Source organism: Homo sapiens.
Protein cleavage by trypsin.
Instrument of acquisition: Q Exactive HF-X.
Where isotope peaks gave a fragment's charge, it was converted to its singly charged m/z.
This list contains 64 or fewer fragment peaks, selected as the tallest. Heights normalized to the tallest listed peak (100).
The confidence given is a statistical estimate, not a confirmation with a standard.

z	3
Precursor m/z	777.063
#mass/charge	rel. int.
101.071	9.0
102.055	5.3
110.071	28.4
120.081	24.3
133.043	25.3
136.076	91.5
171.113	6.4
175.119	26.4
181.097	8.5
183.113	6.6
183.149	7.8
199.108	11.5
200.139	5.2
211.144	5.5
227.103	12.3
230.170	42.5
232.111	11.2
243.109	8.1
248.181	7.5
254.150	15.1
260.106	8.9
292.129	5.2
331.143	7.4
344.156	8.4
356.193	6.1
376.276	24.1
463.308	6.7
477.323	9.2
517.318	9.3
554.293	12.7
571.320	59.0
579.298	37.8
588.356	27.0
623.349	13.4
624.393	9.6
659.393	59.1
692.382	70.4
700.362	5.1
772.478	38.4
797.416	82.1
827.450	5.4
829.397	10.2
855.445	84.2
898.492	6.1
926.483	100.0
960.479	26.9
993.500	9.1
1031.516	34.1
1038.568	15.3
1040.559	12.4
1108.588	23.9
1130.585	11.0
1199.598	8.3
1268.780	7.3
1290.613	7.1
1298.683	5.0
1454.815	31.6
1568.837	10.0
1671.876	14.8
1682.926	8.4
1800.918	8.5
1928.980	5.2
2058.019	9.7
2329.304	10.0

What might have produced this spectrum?
#1 (tmt)-FSDIYALC(cam)VAYPEPLGER (0.99)

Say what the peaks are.
926.483 [b6+], 136.076 [imm(Y)], 855.445 [b5+], 797.416 [y7+], 692.382 [b4+], 571.320 [y5+], 230.170 [whole tag], 579.298 [b3+], 1031.516 [y9+], 960.479 [y8+], 175.119 [y1+], 133.043 [imm(C(cam))], 120.081 [imm(F)], 554.293 [y5-NH3+], 227.103 [int PE], 199.108 [int PE-CO], 232.111 [int C(cam)V-CO], 1130.585 [y10+], 260.106 [int C(cam)V], 181.097 [y3++], 344.156 [y3-NH3+], 1199.598 [b8+], 183.149 [int PL-CO], 331.143 [int C(cam)VA], 1290.613 [y11+], 171.113 [int VA], 898.492 [a6+], 211.144 [int PL], 827.450 [a5+], 102.055 [imm(E)], 700.362 [y6+]